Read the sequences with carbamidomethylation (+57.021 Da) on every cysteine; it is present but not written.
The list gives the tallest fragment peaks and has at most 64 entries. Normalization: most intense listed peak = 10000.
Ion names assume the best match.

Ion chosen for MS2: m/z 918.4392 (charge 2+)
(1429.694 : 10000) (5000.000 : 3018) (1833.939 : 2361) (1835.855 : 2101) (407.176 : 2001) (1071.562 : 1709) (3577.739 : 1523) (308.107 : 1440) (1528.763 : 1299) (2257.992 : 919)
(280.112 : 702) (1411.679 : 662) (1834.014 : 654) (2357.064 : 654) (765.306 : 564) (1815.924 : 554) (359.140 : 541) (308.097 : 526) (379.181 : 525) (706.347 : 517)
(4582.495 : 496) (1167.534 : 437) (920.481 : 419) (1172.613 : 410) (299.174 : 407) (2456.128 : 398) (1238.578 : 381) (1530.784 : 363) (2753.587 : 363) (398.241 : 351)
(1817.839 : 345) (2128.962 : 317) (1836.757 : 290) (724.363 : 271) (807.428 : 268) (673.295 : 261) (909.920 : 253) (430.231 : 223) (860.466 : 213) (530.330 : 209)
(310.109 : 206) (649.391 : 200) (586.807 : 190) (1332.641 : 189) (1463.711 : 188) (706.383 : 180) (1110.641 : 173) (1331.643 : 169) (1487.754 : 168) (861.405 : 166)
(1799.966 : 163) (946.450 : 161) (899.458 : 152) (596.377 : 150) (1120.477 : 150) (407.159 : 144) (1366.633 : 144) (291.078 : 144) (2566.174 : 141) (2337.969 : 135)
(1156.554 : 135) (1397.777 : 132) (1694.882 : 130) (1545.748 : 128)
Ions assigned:
- 530.330: y4+
- 860.466: y7+
- 1071.562: y9+
- 1172.613: y10+
- 586.807: y10++
- 1332.641: y11+
- 1429.694: y12+
- 1528.763: y13+
- 308.107: b2+
- 407.176: b3+
- 765.306: b6+
- 1411.679: y12-H2O+
- 706.347: y12-H2O++
- 280.112: a2+
- 379.181: a3+
- 909.920: precursor-NH3++
- 1835.855: precursor+
- 359.140: internal PCT
Assignment: CFVPCTPNGCIELIR
Reliability: near certain
Alternative assignments: nothing close
PTMs: only the fixed ones
Precursor mass error: +6.0 ppm
Precursor neutral mass: 1834.864 Da

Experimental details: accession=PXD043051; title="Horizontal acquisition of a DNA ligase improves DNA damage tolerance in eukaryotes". Sample: Adineta vaga. Recorded for this sample: material: whole animal soluble protein extract. Cleaved with trypsin. MS instrument: timsTOF Pro.